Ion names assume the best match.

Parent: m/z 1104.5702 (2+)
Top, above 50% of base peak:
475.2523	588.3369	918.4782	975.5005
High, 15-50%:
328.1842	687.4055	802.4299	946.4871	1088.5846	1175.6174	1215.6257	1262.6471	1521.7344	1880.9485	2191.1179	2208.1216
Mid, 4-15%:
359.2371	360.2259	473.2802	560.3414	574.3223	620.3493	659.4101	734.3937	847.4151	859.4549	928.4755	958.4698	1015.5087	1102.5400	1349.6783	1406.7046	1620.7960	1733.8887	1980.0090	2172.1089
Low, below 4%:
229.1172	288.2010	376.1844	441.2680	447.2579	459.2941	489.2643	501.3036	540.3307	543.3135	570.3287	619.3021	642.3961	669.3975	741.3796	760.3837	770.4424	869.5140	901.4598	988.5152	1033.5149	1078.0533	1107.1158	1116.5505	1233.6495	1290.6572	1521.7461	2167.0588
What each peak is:
ion	m/z
b2	229.1172
y2	288.2010
b3	328.1842
y3	359.2371
int IVF	360.2259
a4	447.2579
int VFLV	459.2941
y4	473.2802
b4	475.2523
a5	560.3414
b5-H2O	570.3287
b5	588.3369
y5	620.3493
a6	659.4101
b6-H2O	669.3975
b6	687.4055
y6	734.3937
b7	802.4299
b8	859.4549
y8-NH3	901.4598
y8	918.4782
b9-H2O	928.4755
b9	946.4871
y9-NH3	958.4698
y9	975.5005
b10-H2O	1015.5087
b10	1033.5149
y10	1088.5846
b11-H2O	1102.5400
y11	1175.6174
b12-H2O	1215.6257
b12	1233.6495
y12	1262.6471
b13	1290.6572
y13	1349.6783
y14	1406.7046
y15	1521.7344
y16	1620.7960
y17	1733.8887
y18	1880.9485
y19	1980.0090
parent	2208.1216
Peptide candidates:
1. DIVFLVDGSSSLGPSNFNAIR, probability 99%
Modified residues: none
Chemical formula: C98H154N26O32
Calculated mass: 2207.1222 Da
Error: +1.6 ppm
Bond coverage: 17 of 20
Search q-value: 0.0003
Source protein: Collagen alpha-3(VI) chain (Col6a3, E9PWQ3)
Taxon: Mus musculus
Stretches of unproven order: D1-I2, P14-S15, I20-R21

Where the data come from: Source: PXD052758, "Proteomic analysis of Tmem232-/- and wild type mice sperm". The sample originates from Mus musculus. Experimental condition: material: sperm from caudal epididymis; time: 8 weeks old; multiplexed genotypes: Tmem232 knockout and wild type. Enzyme used for proteolysis: trypsin. Measured on timsTOF Pro. Fragments with a clear isotope pattern were recalculated as singly charged ions.